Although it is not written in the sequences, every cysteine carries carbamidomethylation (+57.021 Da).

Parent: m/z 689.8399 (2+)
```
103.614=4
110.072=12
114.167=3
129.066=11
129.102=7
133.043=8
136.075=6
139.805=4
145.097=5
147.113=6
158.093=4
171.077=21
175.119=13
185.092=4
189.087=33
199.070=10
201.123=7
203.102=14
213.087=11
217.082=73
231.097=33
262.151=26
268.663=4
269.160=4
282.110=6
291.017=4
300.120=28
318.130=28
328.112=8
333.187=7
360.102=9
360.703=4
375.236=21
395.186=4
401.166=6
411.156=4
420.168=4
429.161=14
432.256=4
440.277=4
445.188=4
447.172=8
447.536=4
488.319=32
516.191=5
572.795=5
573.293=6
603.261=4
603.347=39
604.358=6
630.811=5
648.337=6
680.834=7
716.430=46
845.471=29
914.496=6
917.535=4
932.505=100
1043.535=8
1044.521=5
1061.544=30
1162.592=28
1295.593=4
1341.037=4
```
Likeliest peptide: TDTESELDLISR, very strong
Chemical formula: C56H95N15O25
Precursor error: +2.1 ppm
Intensity explained: 77%
Cleavages seen: 10 of 11
Protein: C-1-tetrahydrofolate synthase, cytoplasmic (MTHFD1, P11586)
Measured neutral mass: 1377.665 Da
What each peak is:
y1-NH3: 158.093
y1: 175.119
a2: 189.087
b2-H2O: 199.070
internal IS: 201.123
internal TE-CO: 203.102
internal TE-H2O: 213.087
b2: 217.082
internal TE: 231.097
y2: 262.151
b3-H2O: 300.120
b3: 318.130
y3: 375.236
b4-H2O: 429.161
b4: 447.172
y4: 488.319
b5-H2O: 516.191
y10-H2O(2+): 572.795
y10-NH3(2+): 573.293
y5: 603.347
precursor-H2O(2+): 680.834
y6: 716.430
y7: 845.471
y8-H2O: 914.496
y8: 932.505
y9-H2O: 1043.535
y9-NH3: 1044.521
y9: 1061.544
y10: 1162.592

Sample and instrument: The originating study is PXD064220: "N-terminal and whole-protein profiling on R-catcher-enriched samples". The specimen is from Homo sapiens. The sample: material: cell line lysate, R-catcher-enriched proteins; treatment: R-catcher pull-down (N-terminal arginylation binder); extract: whole-protein tryptic digest, high-pH RPLC fractionated; fraction: high-pH fraction 10. Digested with trypsin. Mass spectrometer: Q Exactive. Fragmentation method: HCD.